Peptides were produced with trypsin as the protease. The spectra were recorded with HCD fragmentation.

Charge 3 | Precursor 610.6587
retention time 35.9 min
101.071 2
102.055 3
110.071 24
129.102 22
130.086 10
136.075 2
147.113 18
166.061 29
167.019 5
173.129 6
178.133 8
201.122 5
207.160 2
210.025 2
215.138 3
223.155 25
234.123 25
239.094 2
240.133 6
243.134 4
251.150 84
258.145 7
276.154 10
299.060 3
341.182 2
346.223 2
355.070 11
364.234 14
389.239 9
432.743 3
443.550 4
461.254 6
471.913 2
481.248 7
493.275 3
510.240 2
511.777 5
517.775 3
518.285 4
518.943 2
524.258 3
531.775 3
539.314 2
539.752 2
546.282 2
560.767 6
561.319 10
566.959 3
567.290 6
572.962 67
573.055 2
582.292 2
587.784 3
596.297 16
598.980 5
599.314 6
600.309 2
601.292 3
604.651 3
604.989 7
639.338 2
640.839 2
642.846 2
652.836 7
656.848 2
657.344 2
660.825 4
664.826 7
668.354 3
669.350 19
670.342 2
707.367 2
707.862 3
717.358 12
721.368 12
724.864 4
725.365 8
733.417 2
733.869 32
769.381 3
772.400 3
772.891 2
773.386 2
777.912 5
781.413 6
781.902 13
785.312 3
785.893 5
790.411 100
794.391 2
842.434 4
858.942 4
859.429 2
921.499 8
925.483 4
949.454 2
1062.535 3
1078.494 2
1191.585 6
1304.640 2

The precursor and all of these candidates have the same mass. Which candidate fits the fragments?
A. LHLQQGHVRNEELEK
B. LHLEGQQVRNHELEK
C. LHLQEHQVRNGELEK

Option B.

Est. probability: 99%
Peak annotations:
ion	m/z
imm(Q)	101.071
imm(E)	102.055
imm(H)	110.071
y1-H2O	129.102
y1-NH3	130.086
y1	147.113
int(LE-CO)	215.138
a2	223.155
int(LE)	243.134
b2	251.150
y2-H2O	258.145
y2	276.154
b3-H2O	346.223
b3	364.234
y3	389.239
b4	493.275
y4	518.285
y14+++	572.962
p-H2O+++	604.651
p-H2O+++ M+1	604.989
y10++	640.839
b11++	656.848
b11++ M+1	657.344
y11++	669.350
b12++	721.368
y12-H2O++	724.864
y12++	733.869
y6	769.381
b13++	777.912
y13-H2O++	781.413
y13-NH3++	781.902
y13++	790.411
b14++	842.434
y14++	858.942
y7	925.483